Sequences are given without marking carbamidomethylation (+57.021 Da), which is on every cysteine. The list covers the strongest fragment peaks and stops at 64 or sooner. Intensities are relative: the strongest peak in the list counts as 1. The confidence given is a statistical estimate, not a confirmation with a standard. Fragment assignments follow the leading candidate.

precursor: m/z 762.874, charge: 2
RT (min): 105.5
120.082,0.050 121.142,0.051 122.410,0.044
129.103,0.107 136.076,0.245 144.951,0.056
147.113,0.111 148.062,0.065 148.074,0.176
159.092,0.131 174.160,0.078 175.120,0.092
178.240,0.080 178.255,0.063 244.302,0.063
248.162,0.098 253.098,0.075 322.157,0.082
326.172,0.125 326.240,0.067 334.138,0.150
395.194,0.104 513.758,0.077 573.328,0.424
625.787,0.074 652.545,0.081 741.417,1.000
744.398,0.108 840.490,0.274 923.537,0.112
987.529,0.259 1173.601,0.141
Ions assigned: y(1) +K 147.113; y(2) +T 248.162; y(5) +PEV 573.328; y(7) +PA 741.417; y(8) +V 840.490; y(9) +M(ox) 987.529; y(10) +W 1173.601; y(1)-H2O 129.103; b(3)-H2O 334.138; int(PEV) 326.172; int(PAPE) 395.194; Y immonium 136.076; W immonium 159.092
Candidate: STYWM(ox)VPAPEVTK (99%)
Modified residues: oxidation on M5 | Formula: C70H105N15O21S | Backbone bonds with an ion: 7 of 12 | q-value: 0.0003

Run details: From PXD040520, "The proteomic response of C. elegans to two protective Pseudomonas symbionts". Sample species: Caenorhabditis elegans. Digested with trypsin. Instrument = Orbitrap Fusion Lumos; fragmentation = HCD.